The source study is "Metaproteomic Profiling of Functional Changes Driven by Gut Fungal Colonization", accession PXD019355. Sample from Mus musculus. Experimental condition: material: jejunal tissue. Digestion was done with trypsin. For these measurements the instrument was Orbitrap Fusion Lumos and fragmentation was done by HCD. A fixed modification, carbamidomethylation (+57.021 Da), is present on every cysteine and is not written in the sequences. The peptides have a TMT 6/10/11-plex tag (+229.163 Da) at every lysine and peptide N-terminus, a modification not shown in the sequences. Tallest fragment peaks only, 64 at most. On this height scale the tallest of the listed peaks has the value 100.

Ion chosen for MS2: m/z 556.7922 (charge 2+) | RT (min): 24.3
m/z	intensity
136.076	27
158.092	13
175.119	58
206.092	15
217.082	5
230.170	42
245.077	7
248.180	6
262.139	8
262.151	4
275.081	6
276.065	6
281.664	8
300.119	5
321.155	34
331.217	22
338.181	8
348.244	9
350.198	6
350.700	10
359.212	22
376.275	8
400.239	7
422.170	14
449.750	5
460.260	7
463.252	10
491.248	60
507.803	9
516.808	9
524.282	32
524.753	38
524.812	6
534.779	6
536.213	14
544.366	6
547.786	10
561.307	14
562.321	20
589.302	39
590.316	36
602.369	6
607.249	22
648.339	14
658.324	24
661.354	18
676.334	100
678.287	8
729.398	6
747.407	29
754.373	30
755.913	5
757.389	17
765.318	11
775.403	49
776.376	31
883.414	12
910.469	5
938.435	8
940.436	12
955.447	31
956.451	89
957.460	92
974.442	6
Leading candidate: ETESVYR
How sure: very high
Lower-ranked matches: n/a
Modified residues: only the fixed ones | Elemental formula: C45[13C]4H78N11[15N]O17 | Calculated monoisotopic mass: 1111.5712 Da | Precursor error: -1.3 ppm | Cleavages seen: 6 of 6 | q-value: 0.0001 | Precursor neutral mass: 1111.570 Da
Annotation:
136.076 immonium Y
158.092 y1-NH3
175.119 y1
230.170 intact tag
321.155 y2-NH3
331.217 a1
338.181 y2
359.212 b1
460.260 b2
524.282 y4
547.786 precursor-H2O²⁺
561.307 a3
589.302 b3
648.339 a4
658.324 b4-H2O
676.334 b4
747.407 a5
754.373 y6
757.389 b5-H2O
775.403 b5